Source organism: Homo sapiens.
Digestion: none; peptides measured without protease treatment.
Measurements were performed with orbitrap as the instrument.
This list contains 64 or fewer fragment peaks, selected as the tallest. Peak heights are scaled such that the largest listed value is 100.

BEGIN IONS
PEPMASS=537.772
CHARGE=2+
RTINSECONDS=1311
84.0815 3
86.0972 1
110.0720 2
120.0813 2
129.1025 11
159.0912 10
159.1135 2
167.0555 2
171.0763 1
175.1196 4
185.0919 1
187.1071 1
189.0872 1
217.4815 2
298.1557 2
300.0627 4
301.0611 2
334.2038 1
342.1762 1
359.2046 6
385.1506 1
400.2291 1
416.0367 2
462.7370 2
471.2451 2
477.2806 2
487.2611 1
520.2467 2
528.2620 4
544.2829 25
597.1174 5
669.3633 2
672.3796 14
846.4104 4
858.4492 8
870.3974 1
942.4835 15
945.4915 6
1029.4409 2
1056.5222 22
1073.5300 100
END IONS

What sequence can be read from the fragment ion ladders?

Precursor m/z 537.772 at 2+ works out to 1073.529 Da neutral mass.

y ladder, read from the C-terminal end, beginning with water plus a proton (19.018):
y1 175.1196: +156.1018 = R
y3 359.2046: +184.0850 = tentatively P + S, order unknown
y4 487.2611: +128.0565 = Q
y5 544.2829: +57.0218 = G
y6 672.3796: +128.0967 = K
y7 858.4492: +186.0696 = W
y8 945.4915: +87.0423 = S
Remaining mass between the last y ion and MH+: 129.05 = E

Together the steps give ESWKGQ<184.0850>R, with each open stretch written as its mass.

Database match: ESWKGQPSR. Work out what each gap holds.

PS accounts for the 184.0850 gap (calc. 184.085).
Calculated mass 1073.525 Da; observed 1073.529 Da.

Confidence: almost certain
Labelled peaks: 84.0815 -> Imm-K-NH3, 159.0912 -> Imm-W, 175.1196 -> y1, 189.0872 -> a2, 342.1762 -> y3-NH3, 359.2046 -> y3, 385.1506 -> b3-H2O, 487.2611 -> y4, 544.2829 -> y5, 672.3796 -> y6, 858.4492 -> y7, 945.4915 -> y8